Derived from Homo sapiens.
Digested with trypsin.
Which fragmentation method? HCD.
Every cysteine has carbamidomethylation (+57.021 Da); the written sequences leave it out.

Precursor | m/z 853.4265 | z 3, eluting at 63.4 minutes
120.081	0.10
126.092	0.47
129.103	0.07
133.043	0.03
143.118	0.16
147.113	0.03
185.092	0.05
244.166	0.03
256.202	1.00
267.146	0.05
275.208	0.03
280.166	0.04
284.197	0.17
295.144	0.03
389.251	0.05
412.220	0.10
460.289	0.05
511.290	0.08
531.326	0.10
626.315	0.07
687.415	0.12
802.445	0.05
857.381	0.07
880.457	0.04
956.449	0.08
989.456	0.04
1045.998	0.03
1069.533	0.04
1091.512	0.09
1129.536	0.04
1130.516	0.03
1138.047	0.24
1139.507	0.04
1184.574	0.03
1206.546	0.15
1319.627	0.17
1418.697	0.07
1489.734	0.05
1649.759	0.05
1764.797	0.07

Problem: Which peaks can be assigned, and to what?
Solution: {"147.113": "y1 +K", "275.208": "y2 +K", "389.251": "y3 +N", "460.289": "y4 +A", "531.326": "y5 +A", "687.415": "y7 +GV", "802.445": "y8 +D", "1091.512": "y10 +CE", "1206.546": "y11 +D", "1319.627": "y12 +L", "1418.697": "y13 +V", "1489.734": "y14 +A", "1649.759": "y15 +C", "1764.797": "y16 +D", "989.456": "y18^2 +NV", "1045.998": "y19^2 +L", "1138.047": "y21^2 +PS", "284.197": "b2 +[Acetyl]-KI", "1069.533": "b9", "129.103": "y1-18", "1129.536": "y21-17^2", "143.118": "a1", "256.202": "a2", "185.092": "internal PS", "412.220": "internal PSLN", "511.290": "internal PSLNV", "626.315": "internal PSLNVD", "133.043": "imm C(cam)"}

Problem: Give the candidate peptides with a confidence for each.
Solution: {"[Acetyl]-KIPSLNVDCAVLDCEDGVAANKK": "98%"}

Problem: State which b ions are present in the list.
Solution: b2 and b9.

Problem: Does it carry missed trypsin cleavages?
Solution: 2; cleavage was missed after K1 and K22.

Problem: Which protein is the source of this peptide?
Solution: Citramalyl-CoA lyase, mitochondrial (CLYBL, Q8N0X4), residues 61 to 83.

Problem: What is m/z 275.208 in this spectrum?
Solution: m/z 275.208 is y2: the last 2 residues (KK), charge 1+.